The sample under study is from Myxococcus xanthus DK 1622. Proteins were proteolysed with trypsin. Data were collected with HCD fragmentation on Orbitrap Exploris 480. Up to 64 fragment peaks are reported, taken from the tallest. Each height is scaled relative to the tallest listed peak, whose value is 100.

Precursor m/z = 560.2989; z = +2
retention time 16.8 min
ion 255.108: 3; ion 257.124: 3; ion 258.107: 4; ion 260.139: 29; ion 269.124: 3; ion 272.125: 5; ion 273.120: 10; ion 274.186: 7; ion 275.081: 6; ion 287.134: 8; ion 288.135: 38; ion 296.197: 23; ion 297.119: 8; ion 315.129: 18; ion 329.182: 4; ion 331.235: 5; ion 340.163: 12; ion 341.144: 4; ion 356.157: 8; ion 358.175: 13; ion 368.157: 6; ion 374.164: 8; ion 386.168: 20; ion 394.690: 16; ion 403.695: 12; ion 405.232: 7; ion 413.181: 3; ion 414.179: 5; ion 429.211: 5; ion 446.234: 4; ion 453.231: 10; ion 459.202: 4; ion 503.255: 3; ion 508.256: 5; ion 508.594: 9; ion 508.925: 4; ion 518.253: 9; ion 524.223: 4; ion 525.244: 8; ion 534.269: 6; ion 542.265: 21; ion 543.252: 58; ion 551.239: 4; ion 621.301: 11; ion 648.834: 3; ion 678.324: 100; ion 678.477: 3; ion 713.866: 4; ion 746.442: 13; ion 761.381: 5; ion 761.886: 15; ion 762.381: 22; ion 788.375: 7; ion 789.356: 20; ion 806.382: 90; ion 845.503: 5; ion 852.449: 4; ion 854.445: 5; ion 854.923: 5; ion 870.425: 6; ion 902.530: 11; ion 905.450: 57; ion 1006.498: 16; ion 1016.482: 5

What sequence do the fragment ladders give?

The precursor sits at m/z 560.2989 with charge 2+, so the neutral mass is 1118.583 Da.

Beginning at water plus a proton (19.018), read the y ions from the C-terminus:
y2 274.186: +255.168 = a gap (could be R + V, in either order)
y3 405.232: +131.046 = M
y4 534.269: +129.037 = E
y5 621.301: +87.032 = S
y6 678.324: +57.023 = G
y7 806.382: +128.058 = Q
y8 905.450: +99.068 = V
y9 1006.498: +101.048 = T
What is left from the last y ion to MH+: 113.09 = L/I

These singly charged ions give only part of the sequence: LTVQGSEM<255.168>. Read L as L or I.

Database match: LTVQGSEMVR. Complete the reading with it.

The gap of 255.168 is VR, calculated 255.170.
The whole peptide comes to 1118.575 Da, against 1118.583 measured.

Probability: 90%
Fragment assignments: 274.186 y2 | 405.232 y3 | 534.269 y4 | 621.301 y5 | 678.324 y6 | 806.382 y7 | 403.695 y7++ | 905.450 y8 | 453.231 y8++ | 1006.498 y9 | 788.375 y7-H2O | 789.356 y7-NH3 | 394.690 y7-H2O++ | 296.197 b3-H2O | 255.108 internal QGS-H2O | 273.120 internal QGS | 329.182 internal TVQ